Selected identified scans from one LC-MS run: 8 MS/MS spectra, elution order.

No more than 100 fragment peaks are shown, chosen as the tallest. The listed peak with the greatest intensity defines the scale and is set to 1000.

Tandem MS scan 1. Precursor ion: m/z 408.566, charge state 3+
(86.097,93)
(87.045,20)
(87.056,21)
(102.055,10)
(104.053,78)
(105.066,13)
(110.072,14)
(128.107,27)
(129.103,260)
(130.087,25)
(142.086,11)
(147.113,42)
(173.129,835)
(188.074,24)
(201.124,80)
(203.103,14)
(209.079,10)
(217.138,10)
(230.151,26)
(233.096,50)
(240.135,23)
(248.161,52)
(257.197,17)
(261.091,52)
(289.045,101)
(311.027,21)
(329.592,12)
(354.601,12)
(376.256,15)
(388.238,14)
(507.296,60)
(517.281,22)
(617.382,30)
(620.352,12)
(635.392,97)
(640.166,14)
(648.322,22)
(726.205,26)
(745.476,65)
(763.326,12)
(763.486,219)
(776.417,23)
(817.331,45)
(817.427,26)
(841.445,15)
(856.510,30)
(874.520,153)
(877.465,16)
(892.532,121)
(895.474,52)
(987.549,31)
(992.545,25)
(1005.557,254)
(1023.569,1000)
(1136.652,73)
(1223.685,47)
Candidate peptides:
1. SIMEKKMKTK: 99%
Fragment ions:
y1	147.113
y2	248.161
y3	376.256
y4	507.296
y5	635.392
y6	763.486
y7	892.532
y8	1023.569
y9	1136.652
b2	201.124
y1-H2O	129.103
y1-NH3	130.087
y2-H2O	230.151
y5-H2O	617.382
y6-H2O	745.476
y7-H2O	874.520
y8-H2O	1005.557
a2	173.129
prec	1223.685
internal ME-CO	233.096
internal KK	257.197
internal ME	261.091
internal KKM	388.238
internal MEKK	517.281
L/I immonium	86.097
E immonium	102.055
M immonium	104.053

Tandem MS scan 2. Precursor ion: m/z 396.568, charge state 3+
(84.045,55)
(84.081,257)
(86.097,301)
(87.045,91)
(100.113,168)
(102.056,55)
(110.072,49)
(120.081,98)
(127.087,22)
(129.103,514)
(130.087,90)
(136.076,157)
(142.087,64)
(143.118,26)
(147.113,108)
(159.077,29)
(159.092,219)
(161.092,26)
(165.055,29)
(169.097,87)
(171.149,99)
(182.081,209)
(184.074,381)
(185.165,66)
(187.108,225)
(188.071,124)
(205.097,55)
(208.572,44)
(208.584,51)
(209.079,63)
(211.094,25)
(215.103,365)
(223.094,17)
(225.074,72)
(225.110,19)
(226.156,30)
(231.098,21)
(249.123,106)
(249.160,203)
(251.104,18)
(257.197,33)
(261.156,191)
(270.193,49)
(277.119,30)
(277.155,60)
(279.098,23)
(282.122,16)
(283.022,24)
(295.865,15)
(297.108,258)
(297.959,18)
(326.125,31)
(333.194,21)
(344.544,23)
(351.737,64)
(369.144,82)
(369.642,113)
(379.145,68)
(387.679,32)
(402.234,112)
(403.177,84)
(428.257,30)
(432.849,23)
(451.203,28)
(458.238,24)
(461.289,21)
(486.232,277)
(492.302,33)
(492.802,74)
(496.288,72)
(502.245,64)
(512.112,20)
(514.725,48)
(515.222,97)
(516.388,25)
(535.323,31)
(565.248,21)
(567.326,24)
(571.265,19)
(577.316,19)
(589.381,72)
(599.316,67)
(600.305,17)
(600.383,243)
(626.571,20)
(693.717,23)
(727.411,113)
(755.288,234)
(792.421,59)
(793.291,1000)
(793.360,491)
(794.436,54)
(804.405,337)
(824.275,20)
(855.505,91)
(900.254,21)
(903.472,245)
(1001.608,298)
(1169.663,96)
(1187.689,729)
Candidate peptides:
1. REAELKKKW: 90%
Fragment ions:
y1	205.097
y2	333.194
y3	461.289
y4	589.381
y5++	351.737
b4	486.232
b5	599.316
b6	727.411
b7	855.505
b7++	428.257
b8++	492.302
a4	458.238
prec	1187.689
E-H2O immonium	84.045
K-NH3 immonium	84.081
L/I immonium	86.097
E immonium	102.056
W immonium	159.092

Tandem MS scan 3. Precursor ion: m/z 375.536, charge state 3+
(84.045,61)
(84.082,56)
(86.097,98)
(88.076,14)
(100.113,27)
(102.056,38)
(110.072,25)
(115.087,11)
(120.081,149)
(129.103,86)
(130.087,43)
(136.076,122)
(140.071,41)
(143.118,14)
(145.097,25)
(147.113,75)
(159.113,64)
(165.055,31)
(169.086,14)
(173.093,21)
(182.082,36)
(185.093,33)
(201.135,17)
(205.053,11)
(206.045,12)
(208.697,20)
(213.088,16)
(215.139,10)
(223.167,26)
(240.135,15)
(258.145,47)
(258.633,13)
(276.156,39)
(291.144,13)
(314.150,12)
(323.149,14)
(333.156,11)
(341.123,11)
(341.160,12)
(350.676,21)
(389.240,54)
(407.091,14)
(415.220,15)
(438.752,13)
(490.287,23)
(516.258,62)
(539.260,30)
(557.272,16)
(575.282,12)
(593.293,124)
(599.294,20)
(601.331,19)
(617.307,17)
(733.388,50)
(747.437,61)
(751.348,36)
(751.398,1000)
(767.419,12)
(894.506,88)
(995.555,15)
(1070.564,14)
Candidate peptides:
1. ETFRTTIEK: 99%
Fragment ions:
y1	147.113
y2	276.156
y3	389.240
y4	490.287
y6	747.437
y7	894.506
y8	995.555
y1-H2O	129.103
y1-NH3	130.087
y2-H2O	258.145
y7-H2O++	438.752
b2-H2O	213.088
b4-H2O	516.258
b4-H2O++	258.633
b5-H2O	617.307
a1	102.056
E-H2O immonium	84.045
K-NH3 immonium	84.082
L/I immonium	86.097
F immonium	120.081

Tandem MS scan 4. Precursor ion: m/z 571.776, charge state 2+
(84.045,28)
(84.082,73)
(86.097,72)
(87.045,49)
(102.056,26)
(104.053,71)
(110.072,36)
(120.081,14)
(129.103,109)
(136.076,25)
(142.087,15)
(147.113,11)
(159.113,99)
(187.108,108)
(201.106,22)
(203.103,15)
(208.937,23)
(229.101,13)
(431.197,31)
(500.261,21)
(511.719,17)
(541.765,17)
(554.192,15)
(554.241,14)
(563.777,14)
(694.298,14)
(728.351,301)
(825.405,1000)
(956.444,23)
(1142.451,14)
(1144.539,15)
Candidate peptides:
1. SVMPPMSTHR: 90%
Fragment ions:
y4	500.261
y6	728.351
y7	825.405
y8	956.444
b2	187.108
a2	159.113
internal MP-CO	201.106
internal MP	229.101
internal PMSTH	554.241
M immonium	104.053
H immonium	110.072

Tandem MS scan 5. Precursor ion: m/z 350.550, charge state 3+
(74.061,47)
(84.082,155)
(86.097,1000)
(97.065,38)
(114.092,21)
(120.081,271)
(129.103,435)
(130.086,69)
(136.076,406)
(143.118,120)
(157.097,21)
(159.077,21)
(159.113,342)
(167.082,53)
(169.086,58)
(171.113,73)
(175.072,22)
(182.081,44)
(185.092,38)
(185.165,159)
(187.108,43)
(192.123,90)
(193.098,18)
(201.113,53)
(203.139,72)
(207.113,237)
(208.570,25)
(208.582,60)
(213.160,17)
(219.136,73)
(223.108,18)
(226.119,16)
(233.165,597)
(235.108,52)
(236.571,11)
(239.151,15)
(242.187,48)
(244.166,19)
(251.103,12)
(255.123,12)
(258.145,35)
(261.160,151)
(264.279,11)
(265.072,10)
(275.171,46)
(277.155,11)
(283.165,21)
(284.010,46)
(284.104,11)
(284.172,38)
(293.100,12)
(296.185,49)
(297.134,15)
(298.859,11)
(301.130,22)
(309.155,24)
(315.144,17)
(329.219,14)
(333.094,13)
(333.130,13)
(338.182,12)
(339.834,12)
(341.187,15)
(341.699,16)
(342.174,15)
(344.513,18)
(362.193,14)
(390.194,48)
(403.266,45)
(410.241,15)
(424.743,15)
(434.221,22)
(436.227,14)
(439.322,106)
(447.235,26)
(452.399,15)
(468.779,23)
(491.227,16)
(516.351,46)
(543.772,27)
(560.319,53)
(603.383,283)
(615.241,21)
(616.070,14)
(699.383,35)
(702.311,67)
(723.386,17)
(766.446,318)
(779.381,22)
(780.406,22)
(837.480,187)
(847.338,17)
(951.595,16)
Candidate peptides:
1. IVAYSLKQK: 99%
Fragment ions:
y1++	74.061
y2	275.171
y3	403.266
y4	516.351
y5	603.383
y6	766.446
y7	837.480
y8++	468.779
b2	213.160
y1-H2O	129.103
y1-NH3	130.086
y2-NH3	258.145
y7-H2O++	410.241
a2	185.165
internal SLK	329.219
K-NH3 immonium	84.082
L/I immonium	86.097
Y immonium	136.076

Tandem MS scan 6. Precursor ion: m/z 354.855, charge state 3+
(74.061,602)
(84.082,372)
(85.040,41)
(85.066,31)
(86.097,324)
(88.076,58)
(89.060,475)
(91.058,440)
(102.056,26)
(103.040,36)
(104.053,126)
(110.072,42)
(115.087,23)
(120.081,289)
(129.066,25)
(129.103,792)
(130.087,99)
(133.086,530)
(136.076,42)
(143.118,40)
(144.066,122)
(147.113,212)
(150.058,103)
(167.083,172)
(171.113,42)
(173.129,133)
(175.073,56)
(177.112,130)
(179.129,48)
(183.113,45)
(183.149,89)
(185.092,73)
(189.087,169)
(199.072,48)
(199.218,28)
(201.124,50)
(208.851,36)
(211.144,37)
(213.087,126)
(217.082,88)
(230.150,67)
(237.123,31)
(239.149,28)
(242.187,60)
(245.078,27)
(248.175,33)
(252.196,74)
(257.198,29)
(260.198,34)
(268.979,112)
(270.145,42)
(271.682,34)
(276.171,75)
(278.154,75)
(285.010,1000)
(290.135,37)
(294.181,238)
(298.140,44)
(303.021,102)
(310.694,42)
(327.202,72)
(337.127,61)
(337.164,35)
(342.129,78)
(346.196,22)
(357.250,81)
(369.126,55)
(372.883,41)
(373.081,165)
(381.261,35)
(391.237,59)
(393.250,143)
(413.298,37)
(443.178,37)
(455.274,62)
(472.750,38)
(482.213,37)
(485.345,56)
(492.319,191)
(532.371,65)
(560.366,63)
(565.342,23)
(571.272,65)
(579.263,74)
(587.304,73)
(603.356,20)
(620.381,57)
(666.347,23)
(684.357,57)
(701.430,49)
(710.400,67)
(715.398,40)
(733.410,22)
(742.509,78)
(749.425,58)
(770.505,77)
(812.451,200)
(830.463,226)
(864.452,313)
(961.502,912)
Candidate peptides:
1. TPDETKLKM: 99%
Fragment ions:
y1	150.058
y2	278.154
y3	391.237
y5	620.381
y5++	310.694
y6	749.425
y7	864.452
y8	961.502
b4	443.178
y5-NH3	603.356
a1	74.061
a2	171.113
internal PDE	342.129
internal PDETK	571.272
internal PDETKL	684.357
K-NH3 immonium	84.082
L/I immonium	86.097
E immonium	102.056
M immonium	104.053

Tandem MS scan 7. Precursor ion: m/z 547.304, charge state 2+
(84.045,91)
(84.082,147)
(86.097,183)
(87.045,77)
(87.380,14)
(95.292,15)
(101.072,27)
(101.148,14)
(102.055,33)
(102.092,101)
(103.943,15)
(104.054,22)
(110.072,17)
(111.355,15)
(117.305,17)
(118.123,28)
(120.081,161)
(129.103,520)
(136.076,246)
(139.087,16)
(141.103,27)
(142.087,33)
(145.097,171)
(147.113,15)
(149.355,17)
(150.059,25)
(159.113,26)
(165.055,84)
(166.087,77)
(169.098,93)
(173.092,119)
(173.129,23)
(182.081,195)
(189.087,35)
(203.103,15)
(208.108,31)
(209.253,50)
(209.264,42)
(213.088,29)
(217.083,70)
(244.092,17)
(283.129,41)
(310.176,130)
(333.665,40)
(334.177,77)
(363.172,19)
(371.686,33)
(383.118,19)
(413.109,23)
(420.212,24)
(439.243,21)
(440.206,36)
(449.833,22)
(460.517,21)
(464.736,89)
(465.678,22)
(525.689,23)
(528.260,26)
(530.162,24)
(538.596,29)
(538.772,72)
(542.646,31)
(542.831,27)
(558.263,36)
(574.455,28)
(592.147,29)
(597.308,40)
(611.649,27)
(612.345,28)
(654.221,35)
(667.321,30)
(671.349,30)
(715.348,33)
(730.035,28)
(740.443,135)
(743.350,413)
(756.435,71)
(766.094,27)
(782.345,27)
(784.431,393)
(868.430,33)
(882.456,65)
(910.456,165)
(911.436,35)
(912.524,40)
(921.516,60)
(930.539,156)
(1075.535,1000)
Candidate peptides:
1. TANDRILKY: 99%
Fragment ions:
y1	182.081
y2	310.176
y7	921.516
b2	173.092
b5	558.263
b6	671.349
b7	784.431
b8	912.524
a2	145.097
a7	756.435
K-NH3 immonium	84.082
L/I immonium	86.097
Y immonium	136.076

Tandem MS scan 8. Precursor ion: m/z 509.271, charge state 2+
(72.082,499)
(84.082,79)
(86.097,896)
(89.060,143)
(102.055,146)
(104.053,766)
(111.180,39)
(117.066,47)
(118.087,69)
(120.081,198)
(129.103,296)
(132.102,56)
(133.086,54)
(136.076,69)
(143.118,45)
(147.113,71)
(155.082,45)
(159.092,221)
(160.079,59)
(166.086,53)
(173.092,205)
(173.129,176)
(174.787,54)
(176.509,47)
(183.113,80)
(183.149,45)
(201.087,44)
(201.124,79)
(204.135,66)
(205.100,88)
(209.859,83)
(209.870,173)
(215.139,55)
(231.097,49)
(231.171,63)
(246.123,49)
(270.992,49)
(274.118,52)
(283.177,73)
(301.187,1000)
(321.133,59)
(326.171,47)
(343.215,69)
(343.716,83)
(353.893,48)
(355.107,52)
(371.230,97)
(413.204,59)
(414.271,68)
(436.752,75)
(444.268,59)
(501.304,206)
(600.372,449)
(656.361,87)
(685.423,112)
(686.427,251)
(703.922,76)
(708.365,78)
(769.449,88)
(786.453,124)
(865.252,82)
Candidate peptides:
1. GSSWVSLPGK: 99%
Fragment ions:
y1	147.113
y2	204.135
y3	301.187
y4	414.271
y5	501.304
y6	600.372
y7	786.453
y1-H2O	129.103
y3-H2O	283.177
a2	117.066
internal PG	155.082
internal SL-CO	173.129
internal SL-H2O	183.113
internal SL	201.124
internal SW-CO	246.123
internal SW	274.118
V immonium	72.082
K-NH3 immonium	84.082
L/I immonium	86.097
W immonium	159.092

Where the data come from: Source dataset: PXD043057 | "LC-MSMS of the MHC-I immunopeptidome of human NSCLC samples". The origin of the sample is Homo sapiens. Experimental condition: material: lung tumor tissue; clinical group: non-small cell lung carcinoma; extract: MHC class I immunoprecipitation (W6/32), eluted peptides. No protease was used to prepare these peptides. What were the spectra measured on? orbitrap.